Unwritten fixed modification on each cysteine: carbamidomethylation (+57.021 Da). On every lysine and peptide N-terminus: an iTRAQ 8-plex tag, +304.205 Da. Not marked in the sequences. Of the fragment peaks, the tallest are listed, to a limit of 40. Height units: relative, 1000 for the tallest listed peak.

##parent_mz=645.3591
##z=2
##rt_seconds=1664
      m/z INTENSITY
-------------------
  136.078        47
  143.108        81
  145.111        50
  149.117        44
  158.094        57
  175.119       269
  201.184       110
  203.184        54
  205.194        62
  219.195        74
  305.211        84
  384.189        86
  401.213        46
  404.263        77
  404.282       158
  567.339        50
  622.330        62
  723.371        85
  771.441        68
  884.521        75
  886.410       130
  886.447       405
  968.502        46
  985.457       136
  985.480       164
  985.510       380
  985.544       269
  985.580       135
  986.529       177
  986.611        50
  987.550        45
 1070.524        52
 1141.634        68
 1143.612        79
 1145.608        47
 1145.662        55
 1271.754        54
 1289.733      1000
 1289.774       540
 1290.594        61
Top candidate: VYTFNSVR
Confidence: confident
Modified residues: only the fixed ones
Elemental formula: C52[13C]7H92N15[15N]O16
Calculated monoisotopic mass: 1288.7082 Da
Mass error: -3.6 ppm
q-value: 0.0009
Fragment assignments: 136.078: Imm-Y; 158.094: y1-NH3; 175.119: y1; 305.211: cleaved tag; 404.282: b1; 567.339: b2; 622.330: y5; 723.371: y6; 886.447: y7

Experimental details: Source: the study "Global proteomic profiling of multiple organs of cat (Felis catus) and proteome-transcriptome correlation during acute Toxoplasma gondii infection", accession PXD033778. Derived from Felis catus. Sample details: time: 7 days post-infection. Peptides were produced with trypsin as the protease. What were the spectra measured on? TripleTOF 5600.